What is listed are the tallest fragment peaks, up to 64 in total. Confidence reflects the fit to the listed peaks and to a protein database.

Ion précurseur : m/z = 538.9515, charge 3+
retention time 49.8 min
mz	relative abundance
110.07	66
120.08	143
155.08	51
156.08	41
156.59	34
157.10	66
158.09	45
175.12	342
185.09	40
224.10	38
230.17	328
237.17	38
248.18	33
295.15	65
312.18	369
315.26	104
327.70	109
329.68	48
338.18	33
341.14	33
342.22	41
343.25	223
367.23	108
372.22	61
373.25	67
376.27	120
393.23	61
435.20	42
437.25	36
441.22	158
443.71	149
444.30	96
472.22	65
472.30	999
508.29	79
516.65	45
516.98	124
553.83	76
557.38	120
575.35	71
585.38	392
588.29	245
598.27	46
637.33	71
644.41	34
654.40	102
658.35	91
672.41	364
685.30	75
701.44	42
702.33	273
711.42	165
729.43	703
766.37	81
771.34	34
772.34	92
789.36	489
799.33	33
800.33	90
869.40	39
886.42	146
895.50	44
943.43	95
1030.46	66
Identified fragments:
  175.12 y1 +R
  312.18 y2 +H
  156.59 y2²⁺
  441.22 y3 +E
  588.29 y4 +F
  702.33 y5 +N
  789.36 y6 +S
  886.42 y7 +P
  443.71 y7²⁺
  943.43 y8 +G
  472.22 y8²⁺
  1030.46 y9 +S
  343.25 b1 +(tmt)-I
  472.30 b2 +E
  585.38 b3 +I
  672.41 b4 +S
  729.43 b5 +G
  158.09 y1-NH3
  295.15 y2-NH3
  685.30 y5-NH3
  772.34 y6-NH3
  435.20 y7-NH3²⁺
  654.40 b4-H2O
  711.42 b5-H2O
  895.50 b7-H2O
  315.26 a1
  444.30 a2
  557.38 a3
  644.41 a4
  701.44 a5
  155.08 int(GP)
  157.10 int(PS-CO)
  185.09 int(PS)
  110.07 immonium H
  120.08 immonium F
  230.17 cleaved tag
Likeliest peptide: (tmt)-IEISGPSNFEHR
Assignment confidence: secure, 99%
Mods: a TMT 6/10/11-plex tag on the N-terminus | Molecular formula: C68[13C]4H112N19[15N]O22 | Calculated monoisotopic mass: 1613.8365 Da | Bond coverage: 11 of 11 | Observed mass: 1613.833 Da

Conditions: Species in the dataset: Homo sapiens and Mus musculus. Sample details: method: TMT isobaric labelling, high pH reversed-phase fractionation, nanoLC-MS/MS DDA; fraction: fraction 10. The digestion used trypsin. The method of fragmentation was HCD.